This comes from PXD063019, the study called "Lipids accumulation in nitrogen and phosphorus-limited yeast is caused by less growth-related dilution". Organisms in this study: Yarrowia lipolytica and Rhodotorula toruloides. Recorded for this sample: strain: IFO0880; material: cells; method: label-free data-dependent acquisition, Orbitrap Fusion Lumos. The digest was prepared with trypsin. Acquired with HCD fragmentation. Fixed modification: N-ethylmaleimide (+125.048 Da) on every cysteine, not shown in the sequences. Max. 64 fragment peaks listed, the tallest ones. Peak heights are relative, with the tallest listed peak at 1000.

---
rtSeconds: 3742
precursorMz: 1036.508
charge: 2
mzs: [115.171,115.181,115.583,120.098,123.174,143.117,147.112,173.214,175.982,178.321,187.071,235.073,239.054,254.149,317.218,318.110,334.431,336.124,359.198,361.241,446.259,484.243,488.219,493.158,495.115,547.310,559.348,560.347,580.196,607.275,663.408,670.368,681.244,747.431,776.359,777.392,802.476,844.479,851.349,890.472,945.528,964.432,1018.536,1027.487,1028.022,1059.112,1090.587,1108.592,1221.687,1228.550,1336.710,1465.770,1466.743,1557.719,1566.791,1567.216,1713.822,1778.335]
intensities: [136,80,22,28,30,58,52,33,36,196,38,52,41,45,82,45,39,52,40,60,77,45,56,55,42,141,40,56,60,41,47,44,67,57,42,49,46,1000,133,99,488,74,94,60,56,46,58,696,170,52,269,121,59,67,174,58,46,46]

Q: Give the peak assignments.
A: 147.112 y1, 361.241 y3, 547.310 y5, 747.431 y7, 844.479 y8, 945.528 y9, 1108.592 y10, 1221.687 y11, 1336.710 y12, 1465.770 y13, 1566.791 y14, 1713.822 y15, 359.198 b4, 607.275 b6, 851.349 b8, 964.432 b9, 1228.550 b11, 1090.587 y10-H2O, 254.149 b3-H2O, 488.219 b5-H2O, 143.117 a2, 1027.487 prec-H2O^2, 187.071 GE internal, 235.073 SM[Oxidation] internal, 318.110 TSM[Oxidation]-H2O internal, 336.124 TSM[Oxidation] internal, 484.243 PSLGE internal, 493.158 M[Oxidation]TED internal

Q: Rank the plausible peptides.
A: AVTSM[Oxidation]TEDIYTPSLGETIK (confidence 0.99)